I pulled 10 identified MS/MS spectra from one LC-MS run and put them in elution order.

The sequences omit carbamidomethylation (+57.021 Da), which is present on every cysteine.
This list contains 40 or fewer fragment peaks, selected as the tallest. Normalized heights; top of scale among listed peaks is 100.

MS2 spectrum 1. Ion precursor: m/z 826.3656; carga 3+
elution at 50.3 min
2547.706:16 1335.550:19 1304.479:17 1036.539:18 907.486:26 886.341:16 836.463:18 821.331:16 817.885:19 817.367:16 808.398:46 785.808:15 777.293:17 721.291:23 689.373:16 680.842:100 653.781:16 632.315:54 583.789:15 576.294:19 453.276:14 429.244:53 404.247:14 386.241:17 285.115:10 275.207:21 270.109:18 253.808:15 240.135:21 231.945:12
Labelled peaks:
y8	907.486
b12++	721.291
y2	275.207
y5	576.294
b3-H2O	270.109
y9	1036.539
y7	836.463
b13-NH3++	777.293
y3-H2O	386.241
b11	1304.479
b15-NH3++	886.341
b14++	821.331
y6	689.373
b13++	785.808
y3	404.247
Likeliest peptide: GTEQEHNTEYDHEAFLGDEKK, probability 0.90
Error: -1.2 ppm
Explained intensity: 39%

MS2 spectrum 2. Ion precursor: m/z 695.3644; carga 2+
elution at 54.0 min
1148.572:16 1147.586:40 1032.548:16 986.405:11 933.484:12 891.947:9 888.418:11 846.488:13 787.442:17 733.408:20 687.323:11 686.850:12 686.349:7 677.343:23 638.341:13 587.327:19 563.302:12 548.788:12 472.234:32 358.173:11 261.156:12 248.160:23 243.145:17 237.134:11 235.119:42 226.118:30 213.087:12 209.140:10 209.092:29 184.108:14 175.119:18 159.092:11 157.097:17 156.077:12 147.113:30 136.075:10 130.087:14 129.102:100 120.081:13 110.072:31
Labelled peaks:
y1-H2O	129.102
y11	1147.586
y1	147.113
b2-NH3	226.118
y2	248.160
y7	733.408
b2	243.145
y10	1032.548
y1-NH3	130.087
y12++	638.341
y8	846.488
y5	563.302
precursor-NH3++	686.850
b3	358.173
precursor-H2O++	686.349
Likeliest peptide: NKDGELGLSEVTK, probability 0.99
Error: -0.3 ppm
Explained intensity: 47%

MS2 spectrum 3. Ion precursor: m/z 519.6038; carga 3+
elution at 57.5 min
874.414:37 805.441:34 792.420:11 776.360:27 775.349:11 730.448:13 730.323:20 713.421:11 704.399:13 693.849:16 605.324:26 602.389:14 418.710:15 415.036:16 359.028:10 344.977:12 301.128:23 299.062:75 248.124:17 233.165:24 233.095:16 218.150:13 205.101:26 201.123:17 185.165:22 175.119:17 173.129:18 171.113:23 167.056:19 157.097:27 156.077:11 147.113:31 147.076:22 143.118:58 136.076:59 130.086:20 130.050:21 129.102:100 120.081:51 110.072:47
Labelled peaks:
y1-H2O	129.102
Imm-Y	136.076
a2	143.118
Imm-H	110.072
y8	874.414
y1	147.113
b2	171.113
y1-NH3	130.086
y2-NH3	201.123
y12++	693.849
y2	218.150
Likeliest peptide: AVLVYHPDTVDEAK, probability 0.90
Error: +0.9 ppm
Explained intensity: 40%

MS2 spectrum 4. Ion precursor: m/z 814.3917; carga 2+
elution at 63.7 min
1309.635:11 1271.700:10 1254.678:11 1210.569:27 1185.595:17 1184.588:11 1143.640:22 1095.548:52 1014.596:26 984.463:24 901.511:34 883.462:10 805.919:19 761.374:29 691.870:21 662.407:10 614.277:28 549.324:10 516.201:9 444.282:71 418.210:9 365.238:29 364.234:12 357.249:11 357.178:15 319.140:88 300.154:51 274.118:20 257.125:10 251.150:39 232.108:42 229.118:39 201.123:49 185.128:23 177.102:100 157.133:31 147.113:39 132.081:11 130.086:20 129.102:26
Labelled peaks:
b3	300.154
y1	147.113
a2	157.133
y1-H2O	129.102
y8	984.463
b2	185.128
y1-NH3	130.086
Likeliest peptide: ALDASSVDEEDHLVK, probability 0.90
Error: -3.0 ppm
Explained intensity: 19%

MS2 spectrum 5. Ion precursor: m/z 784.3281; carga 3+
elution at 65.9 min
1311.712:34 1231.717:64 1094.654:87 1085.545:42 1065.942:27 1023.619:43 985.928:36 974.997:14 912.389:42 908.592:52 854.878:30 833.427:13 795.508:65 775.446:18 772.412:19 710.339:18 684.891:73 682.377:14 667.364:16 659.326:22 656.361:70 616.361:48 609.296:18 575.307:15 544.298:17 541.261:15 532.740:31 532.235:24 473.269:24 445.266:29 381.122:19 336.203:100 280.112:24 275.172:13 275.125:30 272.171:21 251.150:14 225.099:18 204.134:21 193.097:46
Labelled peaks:
a2	193.097
y16++	912.389
y17++	985.928
y15++	854.878
y18++	1065.942
y2	204.134
b3	381.122
y13++	710.339
y6	609.296
y3	275.172
Likeliest peptide: GYCFDCENRPCPSVGYNAGK, probability 0.90
Error: +2.5 ppm
Explained intensity: 20%

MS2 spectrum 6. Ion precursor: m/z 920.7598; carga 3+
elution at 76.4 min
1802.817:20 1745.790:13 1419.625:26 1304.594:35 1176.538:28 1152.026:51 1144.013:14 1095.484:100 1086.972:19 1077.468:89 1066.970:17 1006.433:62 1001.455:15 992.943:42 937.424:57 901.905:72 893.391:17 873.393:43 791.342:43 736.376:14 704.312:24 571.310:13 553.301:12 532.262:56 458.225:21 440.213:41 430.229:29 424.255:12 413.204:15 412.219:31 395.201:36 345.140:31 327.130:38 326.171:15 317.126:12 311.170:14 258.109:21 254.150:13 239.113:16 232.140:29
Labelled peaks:
y21++	1095.484
y10	1077.468
y17++	901.905
y9	1006.433
y18++	937.424
y4	532.262
y22++	1152.026
y7	791.342
y16++	873.393
y19-NH3++	992.943
b5-H2O	440.213
b4-H2O	327.130
y3	395.201
y12	1304.594
b4	345.140
a5	430.229
y2	232.140
y11	1176.538
y13	1419.625
y6	704.312
b3	258.109
b5	458.225
y17	1802.817
y21-NH3++	1086.972
y20++	1066.970
y17-NH3++	893.391
y19++	1001.455
y16	1745.790
b6	571.310
b6-H2O	553.301
internal GMQ	317.126
Likeliest peptide: AGESILGMQAGPTQDQVASQSGDHYGR, probability 0.99
Error: +0.2 ppm
Explained intensity: 88%

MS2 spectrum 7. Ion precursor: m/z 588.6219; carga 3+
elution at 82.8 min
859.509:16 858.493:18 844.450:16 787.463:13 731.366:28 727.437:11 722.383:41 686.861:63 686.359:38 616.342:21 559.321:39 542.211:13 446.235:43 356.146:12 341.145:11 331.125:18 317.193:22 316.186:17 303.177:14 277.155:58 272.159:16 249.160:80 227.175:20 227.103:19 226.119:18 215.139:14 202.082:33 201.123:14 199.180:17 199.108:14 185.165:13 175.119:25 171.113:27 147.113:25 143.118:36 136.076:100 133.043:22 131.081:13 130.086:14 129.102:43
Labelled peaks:
Imm-Y	136.076
y4	446.235
y6	722.383
y5	559.321
a2	143.118
b2	171.113
y1	175.119
y3	317.193
b3	272.159
internal PEEAD	542.211
internal PEE	356.146
Likeliest peptide: GLTPEEADTQYLEAAR, probability 0.90
Error: +3.7 ppm
Explained intensity: 35%

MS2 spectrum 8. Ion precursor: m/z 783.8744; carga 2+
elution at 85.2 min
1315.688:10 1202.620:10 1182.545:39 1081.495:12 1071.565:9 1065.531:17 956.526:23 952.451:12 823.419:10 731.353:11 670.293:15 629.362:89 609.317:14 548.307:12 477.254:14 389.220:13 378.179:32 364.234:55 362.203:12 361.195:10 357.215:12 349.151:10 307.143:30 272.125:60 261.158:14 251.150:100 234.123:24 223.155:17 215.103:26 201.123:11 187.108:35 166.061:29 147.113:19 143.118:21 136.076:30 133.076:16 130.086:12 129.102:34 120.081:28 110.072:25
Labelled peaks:
b3	272.125
y10	1182.545
a2	187.108
y1-H2O	129.102
y3	378.179
y2	307.143
Imm-F	120.081
b2	215.103
y1	147.113
y4	477.254
internal FAVA	389.220
y1-NH3	130.086
y9	1081.495
y8	952.451
y7	823.419
Likeliest peptide: DVGITEEQFAVACK, probability 0.99
Error: -3.4 ppm
Explained intensity: 39%

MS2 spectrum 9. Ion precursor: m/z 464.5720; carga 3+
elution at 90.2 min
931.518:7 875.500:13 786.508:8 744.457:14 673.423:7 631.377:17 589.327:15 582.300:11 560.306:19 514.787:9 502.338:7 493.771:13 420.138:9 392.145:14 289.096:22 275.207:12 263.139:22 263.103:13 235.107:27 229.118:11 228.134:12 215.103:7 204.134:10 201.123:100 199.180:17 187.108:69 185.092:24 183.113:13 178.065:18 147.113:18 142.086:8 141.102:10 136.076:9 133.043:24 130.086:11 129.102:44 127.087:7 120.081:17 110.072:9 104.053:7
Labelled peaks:
a2	201.123
y1-H2O	129.102
Imm-C(cam)	133.043
y1	147.113
y5	631.377
y6	744.457
y8-NH3++	493.771
y7	875.500
y2	275.207
b2	229.118
y9++	582.300
y1-NH3	130.086
internal CQM	420.138
Imm-M	104.053
y4	502.338
Likeliest peptide: DLCQMIENIKK, probability 0.99
Error: -0.5 ppm
Explained intensity: 44%

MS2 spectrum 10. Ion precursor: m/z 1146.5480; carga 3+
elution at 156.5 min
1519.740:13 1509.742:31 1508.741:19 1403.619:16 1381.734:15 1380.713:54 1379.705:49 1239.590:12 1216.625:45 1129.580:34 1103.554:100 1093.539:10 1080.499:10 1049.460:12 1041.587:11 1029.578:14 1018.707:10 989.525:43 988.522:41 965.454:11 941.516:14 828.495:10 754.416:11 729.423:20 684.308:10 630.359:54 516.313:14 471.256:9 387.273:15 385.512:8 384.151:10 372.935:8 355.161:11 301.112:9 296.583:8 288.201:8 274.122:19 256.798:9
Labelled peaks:
y9	1103.554
y11 iso1	1380.713
y5	630.359
y11	1379.705
y10	1216.625
y8 iso1	989.525
y8	988.522
y26-NH3++	1509.742
y6	729.423
y12	1508.741
b3	274.122
b13	1403.619
y3	387.273
y4	516.313
b10	1049.460
internal PQE	355.161
b18++	965.454
y7	828.495
internal AND	301.112
y2	288.201
Likeliest peptide: MAAETNSEKSPQELANDLEYLDCVVNEVLR, probability 0.90
Error: +2.8 ppm
Explained intensity: 73%

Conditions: The sample was obtained from Nematostella vectensis. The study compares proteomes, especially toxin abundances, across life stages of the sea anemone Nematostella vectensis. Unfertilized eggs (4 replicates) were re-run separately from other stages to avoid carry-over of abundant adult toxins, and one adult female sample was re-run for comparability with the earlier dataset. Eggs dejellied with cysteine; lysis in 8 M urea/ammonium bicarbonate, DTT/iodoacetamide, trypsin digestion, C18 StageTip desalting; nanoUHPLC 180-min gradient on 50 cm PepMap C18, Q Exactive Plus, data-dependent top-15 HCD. Enzymatic digestion was performed using trypsin. Dissociation method: HCD.